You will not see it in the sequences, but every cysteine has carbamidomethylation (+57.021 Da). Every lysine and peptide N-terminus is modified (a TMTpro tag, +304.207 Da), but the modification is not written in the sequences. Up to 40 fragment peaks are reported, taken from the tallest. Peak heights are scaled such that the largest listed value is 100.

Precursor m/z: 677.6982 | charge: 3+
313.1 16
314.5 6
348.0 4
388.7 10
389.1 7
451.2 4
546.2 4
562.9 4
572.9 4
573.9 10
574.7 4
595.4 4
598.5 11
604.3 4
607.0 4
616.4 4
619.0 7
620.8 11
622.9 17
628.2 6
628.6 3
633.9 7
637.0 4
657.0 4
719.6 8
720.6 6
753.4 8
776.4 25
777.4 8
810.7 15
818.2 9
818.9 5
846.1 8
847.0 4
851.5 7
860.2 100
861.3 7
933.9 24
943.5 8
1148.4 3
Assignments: 313.1 y2 | 388.7 b5 2+ | 451.2 y4-H2O | 598.5 b10-H2O 2+ | 719.6 b4 | 753.4 b12 2+ | 776.4 b5 | 777.4 b5 isotope | 810.7 b14 2+ | 818.2 y7 | 860.2 b15 2+ | 933.9 b16 2+
Matches:
- STILGPPGSVYEGGVFF | highly likely, 90%
Modifications: only the fixed ones
Elemental formula: C90[13C]7H144N18[15N]2O27
Calculated monoisotopic mass: 2030.0685 Da
Precursor mass error: +2.1 ppm
Bond coverage: 7 of 16
Observed mass: 2030.073 Da
Cleavage: one end was not made by the enzyme

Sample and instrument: The sample under study is from Mus musculus. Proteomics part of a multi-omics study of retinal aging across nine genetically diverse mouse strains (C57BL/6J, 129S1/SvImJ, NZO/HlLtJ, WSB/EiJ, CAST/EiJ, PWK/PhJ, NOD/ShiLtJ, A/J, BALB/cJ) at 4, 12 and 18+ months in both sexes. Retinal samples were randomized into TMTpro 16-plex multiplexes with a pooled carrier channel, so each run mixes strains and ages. Experimental condition: material: retina; mixed conditions: nine mouse strains at 4, 12 and 18 months, both sexes, plus pooled carrier channel. The peptides come from proteins digested with trypsin. Run on Orbitrap Eclipse, fragmented with CID. Fragment tolerance: 0.5 m/z.